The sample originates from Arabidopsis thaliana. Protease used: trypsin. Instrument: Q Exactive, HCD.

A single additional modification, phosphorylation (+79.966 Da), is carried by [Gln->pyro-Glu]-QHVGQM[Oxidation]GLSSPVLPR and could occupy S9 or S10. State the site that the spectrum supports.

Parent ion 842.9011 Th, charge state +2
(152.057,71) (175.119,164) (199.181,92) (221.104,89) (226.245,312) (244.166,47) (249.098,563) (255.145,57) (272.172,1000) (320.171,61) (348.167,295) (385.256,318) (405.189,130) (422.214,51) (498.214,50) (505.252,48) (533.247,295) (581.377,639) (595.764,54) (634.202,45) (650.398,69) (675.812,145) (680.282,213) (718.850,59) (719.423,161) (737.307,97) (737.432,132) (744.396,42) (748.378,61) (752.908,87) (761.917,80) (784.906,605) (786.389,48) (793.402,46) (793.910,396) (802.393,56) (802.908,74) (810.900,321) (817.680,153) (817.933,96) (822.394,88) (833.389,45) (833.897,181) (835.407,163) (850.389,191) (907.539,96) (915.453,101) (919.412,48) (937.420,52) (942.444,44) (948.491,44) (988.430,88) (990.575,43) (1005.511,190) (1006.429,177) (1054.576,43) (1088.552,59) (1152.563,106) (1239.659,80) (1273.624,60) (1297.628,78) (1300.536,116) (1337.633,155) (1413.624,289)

The modification lies on S10, hence [Gln->pyro-Glu]-QHVGQM[Oxidation]GLSS[Phospho]PVLPR. For y6 at 748.378 and b9 at 937.420, S10 gives a match and placement on S9 gives none.

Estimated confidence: 99%
Fragment assignments:
- 175.12: y1
- 221.10: a2
- 249.10: b2
- 255.15: y2-NH3
- 272.17: y2
- 320.17: a3
- 348.17: b3
- 385.26: y3
- 405.19: b4
- 422.21: int(HVGQ)
- 505.25: a5
- 533.25: b5
- 581.38: y5
- 650.40: y6-H3PO4
- 680.28: b6
- 718.85: y13^2+
- 737.31: b7
- 737.43: y7-H3PO4
- 748.38: y6
- 786.39: b8-CH4SO
- 793.91: precursor-H3PO4^2+
- 810.90: precursor-CH4SO^2+
- 822.39: a8
- 833.90: precursor-H2O^2+
- 835.41: y7
- 850.39: b8
- 907.54: y9-H3PO4
- 919.41: b9-H2O
- 937.42: b9
- 948.49: y8
- 1005.51: y9
- 1054.58: y10-H3PO4
- 1088.55: y10-CH4SO
- 1239.66: y12-H3PO4
- 1273.62: y12-CH4SO
- 1300.54: b12
- 1337.63: y12
- 1413.62: b13